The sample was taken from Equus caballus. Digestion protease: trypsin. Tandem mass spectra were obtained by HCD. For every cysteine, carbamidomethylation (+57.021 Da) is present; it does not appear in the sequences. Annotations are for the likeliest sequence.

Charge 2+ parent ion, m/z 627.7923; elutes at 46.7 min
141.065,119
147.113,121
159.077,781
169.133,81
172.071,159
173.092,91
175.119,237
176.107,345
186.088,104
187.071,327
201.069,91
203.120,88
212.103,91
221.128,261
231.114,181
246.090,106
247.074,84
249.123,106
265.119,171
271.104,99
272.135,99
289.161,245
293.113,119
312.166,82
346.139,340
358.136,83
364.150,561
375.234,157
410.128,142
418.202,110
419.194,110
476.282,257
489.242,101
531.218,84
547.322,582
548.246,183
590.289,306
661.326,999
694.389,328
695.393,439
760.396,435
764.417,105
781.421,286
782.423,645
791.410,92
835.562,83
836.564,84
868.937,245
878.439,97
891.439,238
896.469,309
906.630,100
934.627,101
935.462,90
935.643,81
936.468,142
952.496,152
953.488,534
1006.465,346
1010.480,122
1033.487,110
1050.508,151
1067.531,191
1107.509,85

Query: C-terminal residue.
Arginine [R].

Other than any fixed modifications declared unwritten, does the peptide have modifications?
No reportable modification.

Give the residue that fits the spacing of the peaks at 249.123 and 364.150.
A difference of 115.027 is observed; it matches aspartate (D), residue mass 115.027.

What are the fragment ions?
175.119  y1
221.128  a2
231.114  b2-18
249.123  b2
272.135  y2-17
289.161  y2
346.139  b3-18
364.150  b3
418.202  y3
489.242  y4
590.289  y5
661.326  y6
760.396  y7
891.439  y8
1006.465  y9
1107.509  y10

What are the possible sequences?
- FTDMVATAENR (99%)